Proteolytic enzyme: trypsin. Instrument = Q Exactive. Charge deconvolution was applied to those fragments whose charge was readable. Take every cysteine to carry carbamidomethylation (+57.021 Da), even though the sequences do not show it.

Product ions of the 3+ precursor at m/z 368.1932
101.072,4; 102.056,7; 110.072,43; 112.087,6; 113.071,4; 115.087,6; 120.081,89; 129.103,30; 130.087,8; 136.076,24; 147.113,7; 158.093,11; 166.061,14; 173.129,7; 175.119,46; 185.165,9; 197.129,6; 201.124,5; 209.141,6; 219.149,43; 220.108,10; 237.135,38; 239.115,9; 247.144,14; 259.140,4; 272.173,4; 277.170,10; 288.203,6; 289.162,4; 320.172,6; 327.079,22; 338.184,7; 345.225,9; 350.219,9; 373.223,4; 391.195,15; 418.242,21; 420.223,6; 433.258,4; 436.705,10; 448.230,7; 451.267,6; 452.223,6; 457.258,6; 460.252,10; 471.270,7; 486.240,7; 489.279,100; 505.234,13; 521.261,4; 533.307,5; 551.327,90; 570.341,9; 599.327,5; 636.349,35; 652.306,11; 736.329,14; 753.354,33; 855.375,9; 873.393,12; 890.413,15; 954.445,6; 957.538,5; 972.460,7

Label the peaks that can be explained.
y1 +R 175.119, y3 +DT 391.195, y4 +N 505.234, y5 +F 652.306, y6 +T 753.354, y7 +H 890.413, b3 +IVH 350.219, b4 +T 451.267, y1-NH3 158.093, y2-NH3 259.140, y6-NH3 736.329, y7-NH3 873.393, y7-H2O^2 436.705, y8-NH3 972.460, y8-H2O^2 486.240, b4-H2O 433.258, a2 185.165, internal VHT-H2O 320.172, internal VHT 338.184, imm. H 110.072, imm. R-NH3 112.087, imm. F 120.081

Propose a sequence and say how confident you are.
- IVHTFNDTR 99%

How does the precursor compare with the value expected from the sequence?
From the calculated m/z, 368.1928, an error of +1.0 ppm follows.

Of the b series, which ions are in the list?
b3 and b4.

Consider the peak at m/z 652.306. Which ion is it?
Assignment for m/z 652.306: y5, i.e. the last 5 residues (FNDTR), charge 1+.